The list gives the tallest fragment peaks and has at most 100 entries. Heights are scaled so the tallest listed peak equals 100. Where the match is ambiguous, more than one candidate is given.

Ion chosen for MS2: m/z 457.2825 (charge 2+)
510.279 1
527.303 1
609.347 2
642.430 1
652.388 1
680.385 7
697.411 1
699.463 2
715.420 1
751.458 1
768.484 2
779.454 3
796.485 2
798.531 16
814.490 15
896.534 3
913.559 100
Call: DRVRVAVV [very strong, 99%]
Mods: none
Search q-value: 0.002
Organism: Homo sapiens
Observed mass: 912.550 Da
Residues the ladder does not order: V3-R4, V5-A6
Identified fragments:
mz,ion
510.279,b4-NH3
527.303,b4
609.347,b5-NH3
642.430,y6
680.385,b6-NH3
697.411,b6
768.484,a7
779.454,b7-NH3
796.485,b7
798.531,y7
913.559,p

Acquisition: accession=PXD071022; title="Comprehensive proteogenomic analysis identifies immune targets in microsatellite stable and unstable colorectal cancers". Species sampled: Homo sapiens. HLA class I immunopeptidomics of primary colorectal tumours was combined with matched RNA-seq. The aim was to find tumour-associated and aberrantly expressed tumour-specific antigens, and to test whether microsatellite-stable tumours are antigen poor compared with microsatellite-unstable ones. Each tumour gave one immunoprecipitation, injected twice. Recorded for this sample: material: primary tumor tissue (colon); clinical group: colorectal adenocarcinoma; extract: HLA class I peptides (W6/32 immunoprecipitation). No protease step here; the peptides were measured undigested. Note that the instrument was Orbitrap Ascend.